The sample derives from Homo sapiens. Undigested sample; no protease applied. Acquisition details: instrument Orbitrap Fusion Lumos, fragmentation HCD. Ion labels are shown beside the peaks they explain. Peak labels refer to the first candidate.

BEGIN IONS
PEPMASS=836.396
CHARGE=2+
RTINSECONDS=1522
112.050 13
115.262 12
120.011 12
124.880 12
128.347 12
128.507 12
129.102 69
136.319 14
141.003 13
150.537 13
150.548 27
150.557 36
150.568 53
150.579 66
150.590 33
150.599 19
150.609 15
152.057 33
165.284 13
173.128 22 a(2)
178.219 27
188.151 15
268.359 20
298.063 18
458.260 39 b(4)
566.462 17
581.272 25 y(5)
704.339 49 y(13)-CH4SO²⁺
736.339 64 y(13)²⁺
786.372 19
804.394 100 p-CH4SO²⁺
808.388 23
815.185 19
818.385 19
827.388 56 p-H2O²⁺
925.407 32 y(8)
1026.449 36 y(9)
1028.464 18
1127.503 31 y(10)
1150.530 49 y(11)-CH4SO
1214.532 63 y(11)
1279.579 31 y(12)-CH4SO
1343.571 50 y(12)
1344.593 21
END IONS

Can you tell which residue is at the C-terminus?
Threonine, T.

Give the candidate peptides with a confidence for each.
SLKESTTSEQSARM[Oxidation]T (99%)

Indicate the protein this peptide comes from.
ATP synthase F(1) complex subunit gamma, mitochondrial (ATP5F1C, P36542), residues 241 to 255.

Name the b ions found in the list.
b4.

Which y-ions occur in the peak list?
y5, y8, y9, y10, y11, y12 and y13.

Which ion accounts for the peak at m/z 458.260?
The ion b(4) accounts for m/z 458.260: the first 4 residues (SLKE), charge 1+.